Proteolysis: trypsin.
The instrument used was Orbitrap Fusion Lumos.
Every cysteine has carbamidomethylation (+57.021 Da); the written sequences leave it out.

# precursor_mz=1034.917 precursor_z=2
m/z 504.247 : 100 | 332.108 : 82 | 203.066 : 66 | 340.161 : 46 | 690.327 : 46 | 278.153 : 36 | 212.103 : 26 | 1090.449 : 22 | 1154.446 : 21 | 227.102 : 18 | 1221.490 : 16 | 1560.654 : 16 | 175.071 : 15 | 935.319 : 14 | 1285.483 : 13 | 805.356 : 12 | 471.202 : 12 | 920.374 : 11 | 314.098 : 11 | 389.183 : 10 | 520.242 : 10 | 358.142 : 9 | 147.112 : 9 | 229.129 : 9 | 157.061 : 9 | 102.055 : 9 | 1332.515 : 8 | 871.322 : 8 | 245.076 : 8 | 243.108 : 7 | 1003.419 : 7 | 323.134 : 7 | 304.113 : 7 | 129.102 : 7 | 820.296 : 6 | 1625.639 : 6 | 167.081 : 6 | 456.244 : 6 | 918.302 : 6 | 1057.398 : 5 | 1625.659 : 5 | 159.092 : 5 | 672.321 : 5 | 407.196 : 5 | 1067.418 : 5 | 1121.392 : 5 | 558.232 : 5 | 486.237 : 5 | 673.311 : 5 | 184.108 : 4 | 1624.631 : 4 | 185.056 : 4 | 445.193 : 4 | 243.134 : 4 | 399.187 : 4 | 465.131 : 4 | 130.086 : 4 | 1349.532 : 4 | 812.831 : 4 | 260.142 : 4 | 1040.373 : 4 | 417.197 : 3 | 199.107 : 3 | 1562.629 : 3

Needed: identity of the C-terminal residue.
Lysine, i.e. K.

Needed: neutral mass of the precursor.
2067.819 Da. Working: subtract the proton mass 1.00728 from the m/z, then multiply by 2.

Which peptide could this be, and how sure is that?
SDELPNQMSM[Oxidation]DDWPEMK
Assignment confidence: 0.99

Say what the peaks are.
102.055 -> Imm-E | 129.102 -> y1-H2O | 130.086 -> y1-NH3 | 147.112 -> y1 | 159.092 -> Imm-W | 175.071 -> a2 | 184.108 -> internal-PN-CO | 185.056 -> b2-H2O | 199.107 -> internal-PE-CO | 203.066 -> b2 | 212.103 -> internal-PN | 227.102 -> internal-PE | 243.108 -> internal-NQ | 243.134 -> internal-EL | 245.076 -> internal-DE | 260.142 -> y2-H2O | 278.153 -> y2 | 304.113 -> a3 | 314.098 -> b3-H2O | 332.108 -> b3 | 340.161 -> internal-PNQ | 358.142 -> internal-PEM | 389.183 -> y3-H2O | 407.196 -> y3 | 417.197 -> a4 | 445.193 -> b4 | 465.131 -> internal-SM[Oxidation]DD | 471.202 -> internal-PNQM | 486.237 -> y4-H2O | 504.247 -> y4 | 558.232 -> internal-PNQMS | 672.321 -> y5-H2O | 690.327 -> y5 | 805.356 -> y6 | 812.831 -> y13²⁺ | 920.374 -> y7 | 1003.419 -> y8-CH4SO | 1067.418 -> y8 | 1090.449 -> y9-CH4SO | 1154.446 -> y9 | 1221.490 -> y10-CH4SO | 1285.483 -> y10 | 1624.631 -> y13 | 1625.639 -> y13 M+1

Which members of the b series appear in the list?
b2, b3 and b4.

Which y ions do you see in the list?
y1, y2, y3, y4, y5, y6, y7, y8, y9, y10 and y13.